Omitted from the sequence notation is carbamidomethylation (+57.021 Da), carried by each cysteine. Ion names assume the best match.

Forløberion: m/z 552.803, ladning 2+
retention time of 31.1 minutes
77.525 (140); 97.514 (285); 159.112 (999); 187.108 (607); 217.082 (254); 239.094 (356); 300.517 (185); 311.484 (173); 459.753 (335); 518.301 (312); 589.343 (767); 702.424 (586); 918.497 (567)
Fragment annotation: 518.301 = y5 | 589.343 = y6 | 702.424 = y7 | 918.497 = y9 | 459.753 = y9++ | 187.108 = b2 | 159.112 = a2 | 217.082 = internal-SE
Candidate: SVSEIAASRGK (prob. 90%)
Intensity explained: 80% | Backbone bonds with an ion: 4 of 10 | Precursor neutral mass: 1103.591 Da

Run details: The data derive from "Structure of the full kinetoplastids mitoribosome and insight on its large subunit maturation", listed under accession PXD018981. Species in the dataset: Leishmania tarentolae and Trypanosoma cruzi cruzi. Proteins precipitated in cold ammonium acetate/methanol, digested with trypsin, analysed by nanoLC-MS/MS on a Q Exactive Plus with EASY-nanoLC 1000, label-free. For digestion, trypsin was used.